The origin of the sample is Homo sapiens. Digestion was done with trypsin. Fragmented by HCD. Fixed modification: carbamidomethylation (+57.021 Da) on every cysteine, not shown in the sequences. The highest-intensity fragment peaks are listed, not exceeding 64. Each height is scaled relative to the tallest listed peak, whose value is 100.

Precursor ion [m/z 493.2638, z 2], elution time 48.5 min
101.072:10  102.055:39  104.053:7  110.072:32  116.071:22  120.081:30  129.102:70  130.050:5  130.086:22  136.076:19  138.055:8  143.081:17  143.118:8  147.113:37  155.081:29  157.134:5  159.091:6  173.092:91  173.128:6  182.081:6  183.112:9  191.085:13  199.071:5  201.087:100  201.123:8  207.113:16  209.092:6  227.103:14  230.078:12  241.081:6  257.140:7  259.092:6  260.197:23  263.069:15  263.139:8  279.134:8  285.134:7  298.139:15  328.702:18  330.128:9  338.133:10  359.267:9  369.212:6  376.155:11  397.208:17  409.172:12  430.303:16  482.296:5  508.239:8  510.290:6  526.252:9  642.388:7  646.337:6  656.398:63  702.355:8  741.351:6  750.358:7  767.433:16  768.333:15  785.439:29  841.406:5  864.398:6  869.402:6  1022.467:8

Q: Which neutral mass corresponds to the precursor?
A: Subtract 1.00728 from the m/z and multiply the result by 2: 984.513 Da.

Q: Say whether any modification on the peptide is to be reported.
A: No modification to report.

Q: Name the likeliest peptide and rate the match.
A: AEEPEAVLK - 99%

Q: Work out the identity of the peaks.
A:
imm(E): 102.055
y(1)-H2O: 129.102
y(1)-NH3: 130.086
y(1): 147.113
a(2): 173.092
b(2): 201.087
EP-H2O internal: 209.092
EP internal: 227.103
EE-H2O internal: 241.081
EE internal: 259.092
y(2): 260.197
PEA internal: 298.139
y(6)++: 328.702
b(3): 330.128
y(3): 359.267
PEAV internal: 397.208
b(4)-H2O: 409.172
y(4): 430.303
PEAVL internal: 510.290
y(6): 656.398
y(7)-H2O: 767.433
y(7): 785.439

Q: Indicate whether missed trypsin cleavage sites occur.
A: No, none.

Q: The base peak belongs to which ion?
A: m/z 201.087 is b(2): the first 2 residues (AE), charge 1+.

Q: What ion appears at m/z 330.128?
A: m/z 330.128 is b(3): the first 3 residues (AEE), charge 1+.

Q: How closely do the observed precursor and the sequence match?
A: theoretical_mz=493.2637; error=+0.3 ppm.